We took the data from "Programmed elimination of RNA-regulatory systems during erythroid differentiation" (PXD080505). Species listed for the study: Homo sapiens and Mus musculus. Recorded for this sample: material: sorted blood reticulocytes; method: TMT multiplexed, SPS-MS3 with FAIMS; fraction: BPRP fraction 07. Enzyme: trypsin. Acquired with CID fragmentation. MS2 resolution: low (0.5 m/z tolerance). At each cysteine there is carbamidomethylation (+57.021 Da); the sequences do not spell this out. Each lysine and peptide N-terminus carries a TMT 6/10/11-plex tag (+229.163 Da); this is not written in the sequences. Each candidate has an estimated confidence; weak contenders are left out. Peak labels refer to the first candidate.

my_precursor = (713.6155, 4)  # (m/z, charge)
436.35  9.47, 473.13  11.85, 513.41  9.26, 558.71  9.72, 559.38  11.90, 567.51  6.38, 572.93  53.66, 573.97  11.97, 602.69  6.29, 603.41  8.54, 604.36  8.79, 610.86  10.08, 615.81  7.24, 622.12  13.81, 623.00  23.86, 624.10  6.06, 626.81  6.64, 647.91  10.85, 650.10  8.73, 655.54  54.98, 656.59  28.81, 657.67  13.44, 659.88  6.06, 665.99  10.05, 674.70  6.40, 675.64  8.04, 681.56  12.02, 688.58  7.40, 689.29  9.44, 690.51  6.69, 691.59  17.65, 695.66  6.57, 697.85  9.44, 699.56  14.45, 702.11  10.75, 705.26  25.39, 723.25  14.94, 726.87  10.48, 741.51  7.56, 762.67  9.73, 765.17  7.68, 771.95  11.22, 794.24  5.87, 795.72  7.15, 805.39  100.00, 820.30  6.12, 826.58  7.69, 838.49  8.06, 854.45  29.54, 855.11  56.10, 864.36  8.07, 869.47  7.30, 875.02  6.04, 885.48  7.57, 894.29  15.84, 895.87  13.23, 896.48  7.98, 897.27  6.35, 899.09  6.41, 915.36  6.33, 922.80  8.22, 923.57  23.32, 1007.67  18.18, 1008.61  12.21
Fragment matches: no assignments
Interpretation: none found
Neutral mass: 2850.433 Da